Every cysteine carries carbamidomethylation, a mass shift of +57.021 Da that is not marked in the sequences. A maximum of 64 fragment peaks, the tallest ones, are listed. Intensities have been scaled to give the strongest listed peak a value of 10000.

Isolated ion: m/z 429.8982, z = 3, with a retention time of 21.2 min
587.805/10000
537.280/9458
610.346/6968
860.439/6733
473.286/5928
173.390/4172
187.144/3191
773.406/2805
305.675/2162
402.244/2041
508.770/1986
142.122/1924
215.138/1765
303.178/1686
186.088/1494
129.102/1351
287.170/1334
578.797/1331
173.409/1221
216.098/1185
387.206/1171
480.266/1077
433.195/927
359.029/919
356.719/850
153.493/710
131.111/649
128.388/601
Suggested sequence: ITGGVSYHAVAGR
Est. probability: 99%
Close rivals: none
Chemical formula: C56H90N18O17
Theoretical neutral mass: 1286.6731 Da
Mass error: -0.3 ppm
Share of listed intensity explained: 77%
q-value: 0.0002
Measured neutral mass: 1286.673 Da
Identified fragments:
587.805 y12++
537.280 y11++
610.346 y6
860.439 y8
473.286 y5
187.144 a2
773.406 y7
305.675 y6++
402.244 y4
508.770 y10++
215.138 b2
303.178 y3
578.797 y12-H2O++
216.098 TGG internal
387.206 y7++

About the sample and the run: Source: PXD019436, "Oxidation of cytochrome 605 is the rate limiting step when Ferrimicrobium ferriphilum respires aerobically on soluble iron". organism=Ferrimicrobium acidiphilum DSM 19497. Proteins were proteolysed with trypsin. Tandem mass spectra were obtained on Orbitrap Fusion by means of HCD fragmentation.